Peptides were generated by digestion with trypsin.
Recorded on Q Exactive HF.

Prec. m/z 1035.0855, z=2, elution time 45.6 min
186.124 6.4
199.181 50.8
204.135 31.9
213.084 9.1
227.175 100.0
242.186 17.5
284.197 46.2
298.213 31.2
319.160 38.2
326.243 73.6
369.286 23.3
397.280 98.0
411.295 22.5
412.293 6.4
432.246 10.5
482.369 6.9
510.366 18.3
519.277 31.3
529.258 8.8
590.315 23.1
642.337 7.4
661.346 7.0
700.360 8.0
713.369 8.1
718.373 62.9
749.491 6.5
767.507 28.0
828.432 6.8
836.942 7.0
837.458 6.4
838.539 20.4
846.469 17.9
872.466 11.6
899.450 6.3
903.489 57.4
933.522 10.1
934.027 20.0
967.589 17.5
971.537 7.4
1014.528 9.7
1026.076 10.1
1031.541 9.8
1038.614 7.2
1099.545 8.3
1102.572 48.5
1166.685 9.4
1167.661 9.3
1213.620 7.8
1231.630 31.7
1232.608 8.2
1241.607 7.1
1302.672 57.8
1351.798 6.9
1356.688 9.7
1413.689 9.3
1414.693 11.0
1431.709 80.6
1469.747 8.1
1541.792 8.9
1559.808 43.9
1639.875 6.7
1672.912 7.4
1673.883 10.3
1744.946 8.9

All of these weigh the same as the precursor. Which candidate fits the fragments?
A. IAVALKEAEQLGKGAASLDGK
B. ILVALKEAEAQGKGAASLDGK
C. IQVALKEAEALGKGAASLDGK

The peptide is ILVALKEAEAQGKGAASLDGK (B). Matched fragment ions of the b and y series: 13 for A, 28 for B and 12 for C.

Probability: 99%
Assignments: 186.124 (y2-H2O) | 199.181 (a2) | 204.135 (y2) | 227.175 (b2) | 242.186 (int(LK)) | 284.197 (int(LVA)) | 319.160 (y3) | 326.243 (b3) | 369.286 (a4) | 397.280 (b4) | 412.293 (int(VALK)) | 432.246 (y4) | 482.369 (a5) | 510.366 (b5) | 519.277 (y5) | 590.315 (y6) | 661.346 (y7) | 700.360 (y8-H2O) | 718.373 (y8) | 749.491 (b7-H2O) | 767.507 (b7) | 828.432 (y17-NH3^2+) | 836.942 (y17^2+) | 838.539 (b8) | 846.469 (y9) | 872.466 (y18^2+) | 903.489 (y10) | 933.522 (b19^2+) | 934.027 (b19^2+ 13C) | 967.589 (b9) | 1014.528 (y11-NH3) | 1026.076 (prec-H2O^2+) | 1031.541 (y11) | 1038.614 (b10) | 1102.572 (y12) | 1166.685 (b11) | 1213.620 (y13-H2O) | 1231.630 (y13) | 1302.672 (y14) | 1351.798 (b13) | 1413.689 (y15-H2O) | 1414.693 (y15-NH3) | 1431.709 (y15) | 1541.792 (y16-H2O) | 1559.808 (y16)